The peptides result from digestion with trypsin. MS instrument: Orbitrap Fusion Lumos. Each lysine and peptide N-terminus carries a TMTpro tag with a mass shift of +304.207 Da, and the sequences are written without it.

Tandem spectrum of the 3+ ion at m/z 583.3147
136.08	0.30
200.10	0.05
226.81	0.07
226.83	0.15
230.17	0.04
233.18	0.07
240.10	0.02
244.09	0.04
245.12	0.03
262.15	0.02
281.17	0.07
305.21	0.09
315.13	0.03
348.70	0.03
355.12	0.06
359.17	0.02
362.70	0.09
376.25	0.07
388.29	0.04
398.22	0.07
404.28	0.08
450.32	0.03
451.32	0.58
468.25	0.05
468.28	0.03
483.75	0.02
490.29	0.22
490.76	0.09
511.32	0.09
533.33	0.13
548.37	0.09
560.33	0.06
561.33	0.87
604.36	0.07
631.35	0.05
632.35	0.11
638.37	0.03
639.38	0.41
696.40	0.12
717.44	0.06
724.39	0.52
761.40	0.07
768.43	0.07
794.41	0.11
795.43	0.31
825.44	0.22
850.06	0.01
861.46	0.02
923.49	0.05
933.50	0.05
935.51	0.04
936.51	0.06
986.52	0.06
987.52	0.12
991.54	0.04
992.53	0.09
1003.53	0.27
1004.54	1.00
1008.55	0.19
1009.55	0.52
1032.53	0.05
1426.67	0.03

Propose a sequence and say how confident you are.
ANAYAQGEGMK
Match confidence: 99%

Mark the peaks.
136.08: immonium Y, 200.10: internal AQ, 244.09: internal GEG, 305.21: intact tag, 315.13: internal QGE, 376.25: b1, 451.32: y1, 468.25: y6-H2O++, 490.29: b2, 533.33: a3, 561.33: b3, 639.38: y3, 696.40: a4, 724.39: b4, 768.43: y4, 795.43: b5, 825.44: y5, 923.49: b6

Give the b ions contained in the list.
b1, b2, b3, b4, b5 and b6.

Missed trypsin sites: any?
No.

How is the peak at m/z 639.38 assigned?
m/z 639.38 corresponds to y3, i.e. the last 3 residues (GMK), charge 1+.